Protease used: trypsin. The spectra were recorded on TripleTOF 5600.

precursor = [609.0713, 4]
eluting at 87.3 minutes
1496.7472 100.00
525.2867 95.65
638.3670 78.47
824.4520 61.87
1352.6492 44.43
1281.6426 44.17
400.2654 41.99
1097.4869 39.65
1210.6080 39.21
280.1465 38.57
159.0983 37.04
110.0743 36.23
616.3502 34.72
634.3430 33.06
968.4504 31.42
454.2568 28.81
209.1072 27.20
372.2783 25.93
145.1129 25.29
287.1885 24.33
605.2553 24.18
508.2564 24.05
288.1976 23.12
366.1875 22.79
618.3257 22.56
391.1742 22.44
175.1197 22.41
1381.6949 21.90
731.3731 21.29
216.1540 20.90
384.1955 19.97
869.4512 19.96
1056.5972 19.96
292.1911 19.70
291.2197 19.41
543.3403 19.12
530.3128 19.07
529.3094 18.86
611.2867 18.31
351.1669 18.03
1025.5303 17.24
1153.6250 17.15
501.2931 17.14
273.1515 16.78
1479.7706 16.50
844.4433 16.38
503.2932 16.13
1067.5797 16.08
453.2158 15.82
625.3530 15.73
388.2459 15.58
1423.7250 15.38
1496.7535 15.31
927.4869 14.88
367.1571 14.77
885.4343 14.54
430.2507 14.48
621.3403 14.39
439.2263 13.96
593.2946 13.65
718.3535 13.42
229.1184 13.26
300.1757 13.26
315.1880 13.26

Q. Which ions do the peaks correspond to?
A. 175.1197 is y1 +R; 454.2568 is y4 +AHA; 525.2867 is y5 +A; 638.3670 is y6 +I; 824.4520 is y7 +W; 287.1885 is b2 +[iTRAQ4plex]-AA; 400.2654 is b3 +L; 529.3094 is b4 +E; 616.3502 is b5 +S; 1153.6250 is b11; 634.3430 is b12(2+) +N; 1496.7535 is b14 +ND; 366.1875 is y3-NH3; 508.2564 is y5-NH3; 621.3403 is y6-NH3; 869.4512 is b8-NH3; 625.3530 is b12-H2O(2+); 372.2783 is a3

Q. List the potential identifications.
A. {"[iTRAQ4plex]-AALESGGRPIGNNDLWIAAHAR": 0.99}

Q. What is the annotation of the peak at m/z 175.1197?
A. Identity of m/z 175.1197: y1 - the last residue (R), charge 1+.